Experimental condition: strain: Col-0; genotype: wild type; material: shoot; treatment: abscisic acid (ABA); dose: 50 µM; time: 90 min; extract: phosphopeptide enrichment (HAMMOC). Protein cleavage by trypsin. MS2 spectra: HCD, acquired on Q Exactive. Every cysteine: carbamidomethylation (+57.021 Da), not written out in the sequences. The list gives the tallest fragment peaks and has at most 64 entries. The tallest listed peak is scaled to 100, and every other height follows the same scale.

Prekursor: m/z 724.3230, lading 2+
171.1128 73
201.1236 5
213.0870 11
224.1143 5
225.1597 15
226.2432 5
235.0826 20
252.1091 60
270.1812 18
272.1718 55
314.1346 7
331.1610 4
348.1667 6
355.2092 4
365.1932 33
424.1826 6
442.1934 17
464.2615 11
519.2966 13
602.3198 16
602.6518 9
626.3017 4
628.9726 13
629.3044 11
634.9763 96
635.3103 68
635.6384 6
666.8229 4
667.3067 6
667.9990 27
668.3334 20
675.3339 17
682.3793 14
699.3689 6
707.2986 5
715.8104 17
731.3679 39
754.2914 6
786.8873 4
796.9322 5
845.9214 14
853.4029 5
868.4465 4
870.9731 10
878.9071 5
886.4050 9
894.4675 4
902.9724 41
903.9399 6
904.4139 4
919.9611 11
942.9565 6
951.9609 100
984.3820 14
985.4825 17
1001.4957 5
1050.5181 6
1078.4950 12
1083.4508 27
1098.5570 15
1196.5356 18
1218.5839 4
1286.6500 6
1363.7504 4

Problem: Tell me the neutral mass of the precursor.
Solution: 1446.631 Da [(m/z − 1.00728) × 2].

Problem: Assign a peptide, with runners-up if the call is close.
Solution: NHIVTEWDT[Phospho]PR
Conf.: 0.98

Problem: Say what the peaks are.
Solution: b2 = 252.1091, y2 = 272.1718, b3 = 365.1932, y8 = 1083.4508, b2-NH3 = 235.0826, y9 = 1196.5356, precursor-H3PO4(2+) = 675.3339, y8-H3PO4 = 985.4825, precursor-NH3(2+) = 715.8104, y9-H3PO4 = 1098.5570, y7 = 984.3820, b9-H3PO4 = 1078.4950, b4 = 464.2615, y7-H3PO4 = 886.4050, b3-NH3 = 348.1667, y5 = 754.2914, y10(2+) = 667.3067, a2 = 224.1143, y3-H3PO4 = 355.2092

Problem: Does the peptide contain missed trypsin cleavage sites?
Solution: It has none.

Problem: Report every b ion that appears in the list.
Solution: b2, b3 and b4.

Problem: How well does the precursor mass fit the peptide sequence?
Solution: The computed m/z is 724.3219; the error is therefore +1.5 ppm.